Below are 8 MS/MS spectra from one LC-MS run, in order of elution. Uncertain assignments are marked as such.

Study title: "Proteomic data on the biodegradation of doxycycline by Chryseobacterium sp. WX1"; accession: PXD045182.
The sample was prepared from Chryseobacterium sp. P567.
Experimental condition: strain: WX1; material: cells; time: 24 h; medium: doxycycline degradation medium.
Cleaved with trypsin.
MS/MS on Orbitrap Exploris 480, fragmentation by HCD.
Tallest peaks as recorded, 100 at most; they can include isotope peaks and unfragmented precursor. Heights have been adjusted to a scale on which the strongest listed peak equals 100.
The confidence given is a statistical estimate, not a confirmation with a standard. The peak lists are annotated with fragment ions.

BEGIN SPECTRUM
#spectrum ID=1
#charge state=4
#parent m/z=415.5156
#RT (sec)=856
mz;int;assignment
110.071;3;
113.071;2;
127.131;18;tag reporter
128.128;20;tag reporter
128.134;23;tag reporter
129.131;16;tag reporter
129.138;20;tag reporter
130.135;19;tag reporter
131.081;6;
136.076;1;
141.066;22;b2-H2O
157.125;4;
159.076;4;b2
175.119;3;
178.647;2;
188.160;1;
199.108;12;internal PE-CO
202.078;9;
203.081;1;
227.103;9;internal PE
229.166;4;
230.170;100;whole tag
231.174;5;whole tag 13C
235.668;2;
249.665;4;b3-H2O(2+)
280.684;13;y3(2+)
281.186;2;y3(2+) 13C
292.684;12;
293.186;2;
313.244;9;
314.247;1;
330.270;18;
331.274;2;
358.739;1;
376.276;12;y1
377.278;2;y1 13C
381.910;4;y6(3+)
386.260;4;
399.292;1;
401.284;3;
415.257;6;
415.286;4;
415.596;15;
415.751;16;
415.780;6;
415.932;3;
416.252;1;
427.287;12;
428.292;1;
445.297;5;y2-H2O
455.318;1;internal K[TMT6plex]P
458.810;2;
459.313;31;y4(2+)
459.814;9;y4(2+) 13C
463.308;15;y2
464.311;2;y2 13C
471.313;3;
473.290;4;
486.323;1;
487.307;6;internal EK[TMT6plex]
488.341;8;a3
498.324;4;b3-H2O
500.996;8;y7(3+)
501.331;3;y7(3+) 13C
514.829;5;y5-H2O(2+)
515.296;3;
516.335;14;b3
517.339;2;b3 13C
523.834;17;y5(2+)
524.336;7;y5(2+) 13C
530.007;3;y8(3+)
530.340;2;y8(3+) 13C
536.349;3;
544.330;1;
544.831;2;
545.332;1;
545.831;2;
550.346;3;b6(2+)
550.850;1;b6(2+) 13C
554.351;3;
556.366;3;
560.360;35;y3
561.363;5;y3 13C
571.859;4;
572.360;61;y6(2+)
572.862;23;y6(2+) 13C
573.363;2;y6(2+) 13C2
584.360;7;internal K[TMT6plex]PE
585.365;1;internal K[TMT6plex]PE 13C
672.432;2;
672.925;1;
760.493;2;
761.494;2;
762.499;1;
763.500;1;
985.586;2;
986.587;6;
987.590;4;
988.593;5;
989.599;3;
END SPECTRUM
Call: ASK[TMT6plex]PEK[TMT6plex]PSK[TMT6plex]
Probability: 99%

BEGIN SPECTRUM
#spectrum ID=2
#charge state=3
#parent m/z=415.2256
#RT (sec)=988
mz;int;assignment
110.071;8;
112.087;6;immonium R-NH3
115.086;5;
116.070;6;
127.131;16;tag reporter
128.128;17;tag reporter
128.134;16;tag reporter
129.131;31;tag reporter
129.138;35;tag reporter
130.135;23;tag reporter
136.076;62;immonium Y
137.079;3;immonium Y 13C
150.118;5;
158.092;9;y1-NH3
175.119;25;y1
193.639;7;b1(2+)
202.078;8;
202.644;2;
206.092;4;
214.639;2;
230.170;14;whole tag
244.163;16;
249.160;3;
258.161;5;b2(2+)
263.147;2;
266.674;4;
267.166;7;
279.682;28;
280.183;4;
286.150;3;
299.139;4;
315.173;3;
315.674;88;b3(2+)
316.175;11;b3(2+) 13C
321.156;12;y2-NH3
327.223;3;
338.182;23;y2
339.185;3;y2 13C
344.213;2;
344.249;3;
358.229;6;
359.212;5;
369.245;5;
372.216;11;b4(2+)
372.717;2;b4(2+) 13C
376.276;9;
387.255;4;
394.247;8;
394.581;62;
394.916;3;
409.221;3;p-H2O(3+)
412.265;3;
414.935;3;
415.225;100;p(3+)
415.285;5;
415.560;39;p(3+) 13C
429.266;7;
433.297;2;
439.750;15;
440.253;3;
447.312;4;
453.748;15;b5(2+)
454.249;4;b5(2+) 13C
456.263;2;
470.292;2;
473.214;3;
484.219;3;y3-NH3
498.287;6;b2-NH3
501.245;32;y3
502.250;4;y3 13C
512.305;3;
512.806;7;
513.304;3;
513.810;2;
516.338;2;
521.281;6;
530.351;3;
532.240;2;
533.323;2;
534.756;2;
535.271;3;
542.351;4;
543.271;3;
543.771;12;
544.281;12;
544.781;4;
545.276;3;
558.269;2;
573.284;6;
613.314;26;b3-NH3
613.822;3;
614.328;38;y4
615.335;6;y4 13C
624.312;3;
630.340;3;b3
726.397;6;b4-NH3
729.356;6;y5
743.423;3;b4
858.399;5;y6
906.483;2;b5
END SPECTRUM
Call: [TMT6plex]-REDLYYR
Probability: 99%

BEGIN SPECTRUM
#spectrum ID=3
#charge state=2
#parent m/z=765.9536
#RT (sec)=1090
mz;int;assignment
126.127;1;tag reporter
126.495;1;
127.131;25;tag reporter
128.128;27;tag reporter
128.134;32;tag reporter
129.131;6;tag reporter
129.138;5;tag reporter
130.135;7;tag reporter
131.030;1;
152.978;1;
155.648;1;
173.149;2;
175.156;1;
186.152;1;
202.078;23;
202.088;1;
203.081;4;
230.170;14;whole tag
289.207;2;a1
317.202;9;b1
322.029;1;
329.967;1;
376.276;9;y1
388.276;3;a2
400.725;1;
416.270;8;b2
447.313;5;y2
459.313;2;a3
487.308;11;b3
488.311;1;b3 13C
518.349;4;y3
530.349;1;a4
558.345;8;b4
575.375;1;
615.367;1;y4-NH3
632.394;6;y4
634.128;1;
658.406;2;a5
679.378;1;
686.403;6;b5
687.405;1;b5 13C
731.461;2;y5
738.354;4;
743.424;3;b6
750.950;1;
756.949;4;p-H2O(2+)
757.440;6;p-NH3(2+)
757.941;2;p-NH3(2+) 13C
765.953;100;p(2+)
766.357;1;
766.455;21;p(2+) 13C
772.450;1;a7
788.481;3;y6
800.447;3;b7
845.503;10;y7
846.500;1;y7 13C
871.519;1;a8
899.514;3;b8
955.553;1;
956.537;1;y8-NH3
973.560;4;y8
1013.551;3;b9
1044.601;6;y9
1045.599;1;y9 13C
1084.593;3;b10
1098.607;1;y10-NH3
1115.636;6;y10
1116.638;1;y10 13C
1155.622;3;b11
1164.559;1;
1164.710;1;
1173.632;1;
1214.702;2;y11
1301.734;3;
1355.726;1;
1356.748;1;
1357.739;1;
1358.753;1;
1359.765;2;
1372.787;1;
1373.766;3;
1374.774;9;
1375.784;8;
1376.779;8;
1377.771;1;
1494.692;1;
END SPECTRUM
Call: [TMT6plex]-SVAAQGGVNAAK[TMT6plex]
Probability: 99%

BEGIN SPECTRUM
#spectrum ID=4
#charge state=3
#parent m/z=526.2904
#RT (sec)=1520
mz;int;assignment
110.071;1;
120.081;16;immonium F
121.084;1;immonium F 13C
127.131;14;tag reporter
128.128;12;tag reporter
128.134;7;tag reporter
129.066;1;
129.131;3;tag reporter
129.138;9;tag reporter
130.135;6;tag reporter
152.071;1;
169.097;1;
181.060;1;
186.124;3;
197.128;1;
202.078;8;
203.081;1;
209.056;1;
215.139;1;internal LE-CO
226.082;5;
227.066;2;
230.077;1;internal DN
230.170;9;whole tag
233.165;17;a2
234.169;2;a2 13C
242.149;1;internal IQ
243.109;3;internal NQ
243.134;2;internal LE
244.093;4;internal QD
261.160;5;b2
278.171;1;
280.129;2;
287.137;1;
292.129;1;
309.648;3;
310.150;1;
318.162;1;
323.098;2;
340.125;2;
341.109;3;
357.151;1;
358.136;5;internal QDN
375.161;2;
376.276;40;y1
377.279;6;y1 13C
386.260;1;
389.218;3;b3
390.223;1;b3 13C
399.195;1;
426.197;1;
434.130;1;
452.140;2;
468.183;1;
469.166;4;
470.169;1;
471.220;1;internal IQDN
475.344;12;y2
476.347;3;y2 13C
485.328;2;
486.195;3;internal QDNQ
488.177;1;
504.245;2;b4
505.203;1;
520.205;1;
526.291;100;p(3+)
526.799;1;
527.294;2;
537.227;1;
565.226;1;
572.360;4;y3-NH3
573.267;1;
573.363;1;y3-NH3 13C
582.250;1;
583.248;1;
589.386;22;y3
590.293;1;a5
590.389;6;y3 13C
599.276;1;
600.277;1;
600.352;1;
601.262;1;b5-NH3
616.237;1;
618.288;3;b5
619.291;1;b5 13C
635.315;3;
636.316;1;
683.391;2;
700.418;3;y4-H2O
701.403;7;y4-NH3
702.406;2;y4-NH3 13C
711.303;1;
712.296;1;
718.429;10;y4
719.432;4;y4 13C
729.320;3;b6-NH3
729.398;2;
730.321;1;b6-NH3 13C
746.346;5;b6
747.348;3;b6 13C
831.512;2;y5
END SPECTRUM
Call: FIQDNQLENVK[TMT6plex]
Probability: 99%

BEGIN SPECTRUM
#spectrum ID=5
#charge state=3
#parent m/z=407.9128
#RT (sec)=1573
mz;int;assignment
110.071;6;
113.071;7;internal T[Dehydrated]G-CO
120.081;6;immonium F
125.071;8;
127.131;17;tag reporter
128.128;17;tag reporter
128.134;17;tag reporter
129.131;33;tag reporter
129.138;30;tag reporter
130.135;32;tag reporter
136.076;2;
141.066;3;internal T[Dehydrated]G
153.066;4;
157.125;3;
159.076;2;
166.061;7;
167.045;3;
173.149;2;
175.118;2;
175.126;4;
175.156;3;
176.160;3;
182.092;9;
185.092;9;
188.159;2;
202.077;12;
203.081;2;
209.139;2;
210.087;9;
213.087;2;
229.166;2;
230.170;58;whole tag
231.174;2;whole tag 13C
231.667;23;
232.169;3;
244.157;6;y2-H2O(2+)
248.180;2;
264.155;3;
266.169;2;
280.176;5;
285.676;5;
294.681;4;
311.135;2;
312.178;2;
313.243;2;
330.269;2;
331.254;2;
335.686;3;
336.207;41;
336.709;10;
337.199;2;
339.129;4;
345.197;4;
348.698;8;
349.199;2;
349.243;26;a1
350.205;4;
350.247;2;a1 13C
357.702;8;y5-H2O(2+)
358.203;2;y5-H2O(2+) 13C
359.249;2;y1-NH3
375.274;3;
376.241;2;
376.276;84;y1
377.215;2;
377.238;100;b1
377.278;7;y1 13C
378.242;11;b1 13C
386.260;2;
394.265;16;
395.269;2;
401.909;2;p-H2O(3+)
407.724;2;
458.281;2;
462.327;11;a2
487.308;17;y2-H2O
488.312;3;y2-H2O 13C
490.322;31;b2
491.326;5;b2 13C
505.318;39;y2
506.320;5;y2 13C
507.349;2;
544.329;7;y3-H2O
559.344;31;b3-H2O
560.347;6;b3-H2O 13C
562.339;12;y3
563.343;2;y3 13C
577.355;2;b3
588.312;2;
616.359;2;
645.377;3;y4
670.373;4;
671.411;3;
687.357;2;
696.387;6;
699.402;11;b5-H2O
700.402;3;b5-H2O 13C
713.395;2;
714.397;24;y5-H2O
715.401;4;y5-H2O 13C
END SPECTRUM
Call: [TMT6plex]-FIST[Dehydrated]GEK[TMT6plex]
Probability: 55%
Close rivals: [TMT6plex]-FIS[Dehydrated]TGEK[TMT6plex] (prob. 30%)
The fragments leave the site open.

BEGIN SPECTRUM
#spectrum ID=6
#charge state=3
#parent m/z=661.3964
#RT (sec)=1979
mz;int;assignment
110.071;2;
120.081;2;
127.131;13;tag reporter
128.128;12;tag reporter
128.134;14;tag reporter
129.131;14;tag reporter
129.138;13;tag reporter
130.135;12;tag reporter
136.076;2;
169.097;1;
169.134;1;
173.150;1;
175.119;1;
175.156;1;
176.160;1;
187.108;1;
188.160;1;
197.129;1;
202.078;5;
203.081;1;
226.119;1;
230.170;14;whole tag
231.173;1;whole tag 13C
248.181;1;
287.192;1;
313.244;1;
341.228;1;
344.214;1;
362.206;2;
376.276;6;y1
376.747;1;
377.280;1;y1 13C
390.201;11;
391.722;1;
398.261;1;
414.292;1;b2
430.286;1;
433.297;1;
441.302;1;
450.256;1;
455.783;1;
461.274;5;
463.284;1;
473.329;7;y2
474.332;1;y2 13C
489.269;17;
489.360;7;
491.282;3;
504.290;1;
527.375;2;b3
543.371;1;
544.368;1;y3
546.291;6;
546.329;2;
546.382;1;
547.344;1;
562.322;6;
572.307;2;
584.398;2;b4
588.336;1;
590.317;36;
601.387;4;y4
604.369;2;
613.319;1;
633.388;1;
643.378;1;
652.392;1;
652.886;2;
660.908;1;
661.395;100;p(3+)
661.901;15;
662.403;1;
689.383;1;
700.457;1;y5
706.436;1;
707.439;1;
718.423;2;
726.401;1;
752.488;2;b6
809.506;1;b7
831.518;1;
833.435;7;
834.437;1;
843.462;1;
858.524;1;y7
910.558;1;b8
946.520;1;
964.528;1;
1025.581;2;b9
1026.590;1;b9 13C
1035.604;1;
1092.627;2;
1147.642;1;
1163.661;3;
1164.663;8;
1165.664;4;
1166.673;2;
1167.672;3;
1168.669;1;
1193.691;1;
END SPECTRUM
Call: [TMT6plex]-AIIGPAGTDVSAVGAPK[TMT6plex]
Probability: 90%

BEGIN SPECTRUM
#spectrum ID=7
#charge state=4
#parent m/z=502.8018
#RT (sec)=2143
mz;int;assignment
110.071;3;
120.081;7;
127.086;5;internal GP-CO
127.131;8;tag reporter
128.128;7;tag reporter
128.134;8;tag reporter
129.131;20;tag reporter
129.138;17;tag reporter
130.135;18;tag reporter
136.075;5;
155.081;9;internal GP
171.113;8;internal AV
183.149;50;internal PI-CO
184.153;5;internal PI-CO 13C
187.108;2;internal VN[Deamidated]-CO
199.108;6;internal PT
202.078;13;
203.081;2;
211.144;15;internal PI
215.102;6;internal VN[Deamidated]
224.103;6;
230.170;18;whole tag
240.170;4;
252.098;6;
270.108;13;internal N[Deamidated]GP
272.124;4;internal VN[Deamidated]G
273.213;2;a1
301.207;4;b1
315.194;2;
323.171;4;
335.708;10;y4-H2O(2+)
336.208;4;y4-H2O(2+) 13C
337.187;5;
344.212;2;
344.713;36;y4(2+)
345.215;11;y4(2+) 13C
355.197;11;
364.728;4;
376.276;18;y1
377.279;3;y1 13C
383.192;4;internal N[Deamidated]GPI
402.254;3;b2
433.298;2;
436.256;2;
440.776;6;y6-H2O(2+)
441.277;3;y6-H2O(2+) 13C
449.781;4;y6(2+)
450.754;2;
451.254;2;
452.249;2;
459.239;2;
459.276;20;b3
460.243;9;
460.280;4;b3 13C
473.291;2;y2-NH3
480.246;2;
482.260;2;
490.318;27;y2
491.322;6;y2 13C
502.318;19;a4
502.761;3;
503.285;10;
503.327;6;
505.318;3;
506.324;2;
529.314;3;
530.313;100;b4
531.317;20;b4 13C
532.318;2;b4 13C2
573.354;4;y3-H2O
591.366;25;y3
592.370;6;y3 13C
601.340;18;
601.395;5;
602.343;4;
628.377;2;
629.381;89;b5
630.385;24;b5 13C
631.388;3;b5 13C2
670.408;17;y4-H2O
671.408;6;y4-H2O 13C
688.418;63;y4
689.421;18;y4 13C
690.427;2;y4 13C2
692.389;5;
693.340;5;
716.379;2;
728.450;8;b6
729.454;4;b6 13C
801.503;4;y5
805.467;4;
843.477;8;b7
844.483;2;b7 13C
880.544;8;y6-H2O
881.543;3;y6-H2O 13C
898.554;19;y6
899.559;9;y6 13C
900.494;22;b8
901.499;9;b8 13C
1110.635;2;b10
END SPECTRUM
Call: [TMT6plex]-ATGAVVN[Deamidated]GPIPLPTNK[TMT6plex]
Probability: 99%

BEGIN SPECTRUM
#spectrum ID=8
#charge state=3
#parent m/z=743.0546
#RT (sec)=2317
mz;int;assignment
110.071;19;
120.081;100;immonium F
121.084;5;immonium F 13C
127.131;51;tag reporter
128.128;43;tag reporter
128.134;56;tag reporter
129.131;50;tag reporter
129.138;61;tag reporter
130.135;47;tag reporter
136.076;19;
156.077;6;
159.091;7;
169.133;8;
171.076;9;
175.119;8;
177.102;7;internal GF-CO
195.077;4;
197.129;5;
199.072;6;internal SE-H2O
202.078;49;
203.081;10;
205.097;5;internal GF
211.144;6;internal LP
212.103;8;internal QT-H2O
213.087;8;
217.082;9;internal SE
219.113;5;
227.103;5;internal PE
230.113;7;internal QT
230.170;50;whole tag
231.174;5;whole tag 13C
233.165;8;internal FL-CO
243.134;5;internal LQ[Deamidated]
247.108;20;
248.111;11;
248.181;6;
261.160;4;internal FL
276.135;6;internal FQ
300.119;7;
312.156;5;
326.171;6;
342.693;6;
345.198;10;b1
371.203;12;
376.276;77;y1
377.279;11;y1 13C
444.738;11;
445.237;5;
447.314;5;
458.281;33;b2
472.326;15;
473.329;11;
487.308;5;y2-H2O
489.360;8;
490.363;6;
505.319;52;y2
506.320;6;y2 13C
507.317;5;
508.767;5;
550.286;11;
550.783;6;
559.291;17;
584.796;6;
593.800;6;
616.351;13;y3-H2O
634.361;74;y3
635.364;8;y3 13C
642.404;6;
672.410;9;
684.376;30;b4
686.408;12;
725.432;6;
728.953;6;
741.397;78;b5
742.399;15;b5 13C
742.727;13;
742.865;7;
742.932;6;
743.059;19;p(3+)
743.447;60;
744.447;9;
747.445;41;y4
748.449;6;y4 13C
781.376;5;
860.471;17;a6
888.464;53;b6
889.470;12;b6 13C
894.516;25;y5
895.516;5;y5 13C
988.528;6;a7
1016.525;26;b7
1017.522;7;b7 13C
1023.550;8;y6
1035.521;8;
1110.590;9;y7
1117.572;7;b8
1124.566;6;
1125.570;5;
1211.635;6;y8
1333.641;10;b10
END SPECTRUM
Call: [TMT6plex]-DLPEGFQTSEFLQ[Deamidated]EK[TMT6plex]
Probability: 99%